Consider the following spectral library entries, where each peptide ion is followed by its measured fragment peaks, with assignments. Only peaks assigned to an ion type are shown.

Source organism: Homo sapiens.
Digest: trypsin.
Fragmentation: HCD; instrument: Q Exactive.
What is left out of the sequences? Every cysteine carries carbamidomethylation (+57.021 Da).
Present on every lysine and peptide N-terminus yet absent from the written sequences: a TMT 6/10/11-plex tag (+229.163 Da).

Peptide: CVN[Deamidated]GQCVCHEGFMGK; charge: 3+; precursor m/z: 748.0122
BEGIN PEAKS
  133.04|33% <C(cam) immonium>
  230.17|66% <intact tag>
  239.11|4% <int(HE-28)>
  249.10|3% <int(HE-18)>
  267.11|16% <int(HE)>
  270.10|18% <int(CH-28)>
  298.10|25% <int(CH)>
  362.21|15% <a1>
  376.28|33% <y1>
  390.20|51% <b1>
  427.14|5% <int(CHE)>
  433.30|60% <y2>
  461.27|10% <a2>
  489.27|46% <b2>
  517.77|10% <y7^2>
  564.34|44% <y3>
  597.78|4% <y8^2>
  604.30|97% <b3>
  661.32|30% <b4>
  673.28|4% <b9^2>
  711.40|35% <y4>
  737.80|10% <b10^2>
  761.38|12% <a5>
  766.32|16% <b11^2>
  768.43|100% <y5>
  789.37|52% <b5>
  877.38|4% <y13^2>
  879.46|17% <y6-18>
  897.47|50% <y6>
  921.41|17% <a6>
  949.41|46% <b6>
  1020.48|14% <a7>
  1034.52|18% <y7>
  1048.48|31% <b7>
  1180.51|15% <a8>
  1191.47|5% <b8-17>
  1194.56|14% <y8>
  1208.50|32% <b8>
END PEAKS
Est. probability: 99%